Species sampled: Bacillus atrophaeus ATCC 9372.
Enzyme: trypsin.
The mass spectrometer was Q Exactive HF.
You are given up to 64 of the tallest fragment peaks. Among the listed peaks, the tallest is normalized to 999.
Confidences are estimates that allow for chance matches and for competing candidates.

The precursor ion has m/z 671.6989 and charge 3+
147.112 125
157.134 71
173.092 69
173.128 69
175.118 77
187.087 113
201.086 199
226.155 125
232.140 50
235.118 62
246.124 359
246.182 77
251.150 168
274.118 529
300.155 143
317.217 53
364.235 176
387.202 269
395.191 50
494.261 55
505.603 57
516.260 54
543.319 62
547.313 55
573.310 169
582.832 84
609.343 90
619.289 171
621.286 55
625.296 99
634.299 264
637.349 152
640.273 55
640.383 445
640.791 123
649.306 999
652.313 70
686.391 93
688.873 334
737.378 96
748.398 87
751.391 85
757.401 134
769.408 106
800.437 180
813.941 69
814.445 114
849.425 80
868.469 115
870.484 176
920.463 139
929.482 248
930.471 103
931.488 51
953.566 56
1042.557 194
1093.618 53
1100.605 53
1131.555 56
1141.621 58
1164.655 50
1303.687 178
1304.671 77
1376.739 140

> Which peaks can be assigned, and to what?
147.112 y1
246.124 a2
246.182 y2
274.118 b2
300.155 int EAV
317.217 y3
364.235 int LLH
387.202 b3
395.191 int PPEA
494.261 int PPEAV
543.319 y5
547.313 y10^2
573.310 b10^2
582.832 y11^2
637.349 b5
688.873 y13^2
748.398 y14-H2O^2
751.391 y7-H2O
757.401 y14^2
769.408 y7
813.941 y15^2
814.445 y15^2 M+1
849.425 b7
868.469 y8
870.484 y16^2
920.463 b8
1093.618 y10
1164.655 y11
1376.739 y13

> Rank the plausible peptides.
SWLLHPDAPKVEPPEAVK (confident, 99%)

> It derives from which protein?
Oligopeptide ABC transporter ATP-binding protein (BATR1942_03365, A0ABM5LUV5), residues 318 to 335.

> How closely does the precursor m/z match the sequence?
theoretical_mz=671.6983; error=+0.9 ppm.

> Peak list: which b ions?
b2, b3, b5, b7, b8 and b10.